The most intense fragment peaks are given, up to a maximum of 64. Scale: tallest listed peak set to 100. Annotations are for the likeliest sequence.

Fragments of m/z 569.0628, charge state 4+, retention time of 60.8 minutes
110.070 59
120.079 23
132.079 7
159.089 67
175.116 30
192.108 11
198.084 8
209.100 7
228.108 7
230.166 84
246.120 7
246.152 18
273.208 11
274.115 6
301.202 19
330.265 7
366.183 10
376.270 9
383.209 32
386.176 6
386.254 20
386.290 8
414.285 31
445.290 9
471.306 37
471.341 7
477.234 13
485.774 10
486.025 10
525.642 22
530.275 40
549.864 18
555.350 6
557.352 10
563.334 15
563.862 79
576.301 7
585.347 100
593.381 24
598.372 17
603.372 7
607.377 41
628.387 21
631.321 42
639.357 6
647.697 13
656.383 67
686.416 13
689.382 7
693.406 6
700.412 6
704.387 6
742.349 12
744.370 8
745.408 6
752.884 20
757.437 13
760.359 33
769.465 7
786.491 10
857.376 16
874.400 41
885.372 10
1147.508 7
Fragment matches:
| m/z | ion |
|---|---|
| 175.116 | y1 +R |
| 246.152 | y2 +A |
| 383.209 | y3 +H |
| 192.108 | y3++ |
| 530.275 | y4 +F |
| 631.321 | y5 +T |
| 760.359 | y6 +E |
| 874.400 | y7 +N |
| 1147.508 | y9 +SW |
| 752.884 | y10++ +K[+229.1629] |
| 301.202 | b1 +[+229.1629]-A |
| 414.285 | b2 +I |
| 471.306 | b3 +G |
| 585.347 | b4 +N |
| 656.383 | b5 +A |
| 769.465 | b6 +L |
| 563.862 | b7++ +K[+229.1629] |
| 607.377 | b8++ +S |
| 700.412 | b9++ +W |
| 757.437 | b10++ +N |
| 366.183 | y3-NH3 |
| 742.349 | y6-H2O |
| 857.376 | y7-NH3 |
| 744.370 | y10-NH3++ |
| 639.357 | b5-NH3 |
| 555.350 | b7-NH3++ |
| 598.372 | b8-H2O++ |
| 273.208 | a1 |
| 386.290 | a2 |
| 557.352 | a4 |
| 628.387 | a5 |
| 209.100 | HA internal |
| 246.120 | SW-CO internal |
| 274.115 | SW internal |
| 386.176 | TFH internal |
| 445.290 | K[+229.1629]S internal |
| 471.341 | LK[+229.1629] internal |
| 745.408 | K[+229.1629]SWN internal |
| 110.070 | imm. H |
| 120.079 | imm. F |
| 159.089 | imm. W |
| 230.166 | tag ion |
Suggested sequence: [+229.1629]-AIGNALK[+229.1629]SWNETFHAR
Est. probability: 99%
Formula: C97[13C]8H163N27[15N]2O27
Bond coverage: 15 of 15
From protein: ATP synthase peripheral stalk subunit d, mitochondrial (Atp5pd, Q9DCX2)
Location: 26-41
Neutral mass: 2272.222 Da
Order taken from the database: none

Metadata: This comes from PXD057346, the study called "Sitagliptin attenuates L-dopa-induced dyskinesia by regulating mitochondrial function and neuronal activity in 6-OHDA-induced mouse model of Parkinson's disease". The sample under study is from Mus musculus. Sample details: run type: fraction series; material: striatum; mixed conditions: vehicle + L-dopa and sitagliptin + L-dopa; fraction: fraction 07. The protease used was trypsin. Fragmentation by HCD; spectra measured on Orbitrap Exploris 240.